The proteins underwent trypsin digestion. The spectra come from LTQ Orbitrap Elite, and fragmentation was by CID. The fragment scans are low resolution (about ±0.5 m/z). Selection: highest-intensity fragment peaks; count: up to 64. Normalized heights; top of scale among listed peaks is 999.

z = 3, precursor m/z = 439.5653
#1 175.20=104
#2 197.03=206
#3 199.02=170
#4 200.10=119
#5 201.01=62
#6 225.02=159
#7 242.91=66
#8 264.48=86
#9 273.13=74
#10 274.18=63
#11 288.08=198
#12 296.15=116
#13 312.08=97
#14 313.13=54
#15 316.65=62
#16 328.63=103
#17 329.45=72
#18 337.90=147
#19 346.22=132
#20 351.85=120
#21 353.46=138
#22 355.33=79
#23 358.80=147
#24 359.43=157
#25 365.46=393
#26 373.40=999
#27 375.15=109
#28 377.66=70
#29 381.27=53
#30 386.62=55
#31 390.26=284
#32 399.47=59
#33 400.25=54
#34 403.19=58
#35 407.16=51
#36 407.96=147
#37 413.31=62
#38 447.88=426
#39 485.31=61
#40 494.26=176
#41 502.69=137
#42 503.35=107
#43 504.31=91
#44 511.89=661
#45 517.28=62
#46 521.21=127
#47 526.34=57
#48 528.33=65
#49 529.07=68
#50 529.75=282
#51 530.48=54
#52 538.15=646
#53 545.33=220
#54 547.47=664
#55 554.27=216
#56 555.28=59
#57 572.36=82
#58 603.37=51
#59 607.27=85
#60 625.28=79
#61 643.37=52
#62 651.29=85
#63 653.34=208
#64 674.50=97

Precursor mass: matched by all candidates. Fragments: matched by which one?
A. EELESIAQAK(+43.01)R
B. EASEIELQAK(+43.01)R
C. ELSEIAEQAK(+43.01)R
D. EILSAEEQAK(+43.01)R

Choice C, ELSEIAEQAK(+43.01)R.

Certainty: 0.85
Labelled peaks:
175.20	y1+
225.02	b2-H2O+
312.08	b3-H2O+
337.90	y5++
346.22	y2+
373.40	y6++
494.26	y8++
528.33	y4-NH3+
538.15	y9++
545.33	y4+
572.36	b5+
643.37	b6+
674.50	y5+